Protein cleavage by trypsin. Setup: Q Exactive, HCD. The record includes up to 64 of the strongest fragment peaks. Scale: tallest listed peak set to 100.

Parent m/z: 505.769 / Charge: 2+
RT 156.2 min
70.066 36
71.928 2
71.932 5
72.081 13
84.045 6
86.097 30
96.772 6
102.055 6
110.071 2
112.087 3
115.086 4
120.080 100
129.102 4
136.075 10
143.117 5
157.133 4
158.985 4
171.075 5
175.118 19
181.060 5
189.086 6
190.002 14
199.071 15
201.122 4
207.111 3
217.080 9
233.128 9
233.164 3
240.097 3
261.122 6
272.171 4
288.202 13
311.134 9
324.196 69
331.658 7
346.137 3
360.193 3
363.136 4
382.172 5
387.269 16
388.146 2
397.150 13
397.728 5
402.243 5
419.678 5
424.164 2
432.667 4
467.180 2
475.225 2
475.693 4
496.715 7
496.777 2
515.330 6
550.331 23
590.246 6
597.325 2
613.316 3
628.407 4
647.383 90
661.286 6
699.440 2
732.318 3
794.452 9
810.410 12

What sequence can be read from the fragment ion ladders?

The precursor is at m/z 505.769, its charge is 2+, and its neutral mass is 1009.523 Da.

y series from the C-terminal end, starting value H2O + H+ (19.018):
y1 175.118: +156.100 = R
y2 288.202: +113.084 = L/I
y3 387.269: +99.067 = V
y4 550.331: +163.062 = Y
y5 647.383: +97.052 = P
y6 794.452: +147.069 = F
Last y ion to MH+: 216.08 = maybe D + T, or E + S; order not shown

What the steps support is (216.08 Da)FPYVLR; they leave the rest open. L is written for L/I.

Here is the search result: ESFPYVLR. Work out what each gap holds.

- ES: calculated 216.075, observed 216.08
Peptide mass: 1009.523 Da (calculated).

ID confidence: 0.99
Peak identities: {"imm P": 70.066, "imm V": 72.081, "imm E-H2O": 84.045, "imm L/I": 86.097, "a1": 102.055, "imm R-NH3": 112.087, "imm F": 120.080, "imm Y": 136.075, "y1": 175.118, "a2": 189.086, "b2-H2O": 199.071, "b2": 217.080, "internal-PY-CO": 233.128, "internal-PY": 261.122, "y2": 288.202, "y5 2+": 324.196, "b3-H2O": 346.137, "internal-PYV": 360.193, "y3": 387.269, "y6 2+": 397.728, "y4": 550.331, "y5": 647.383, "y6": 794.452}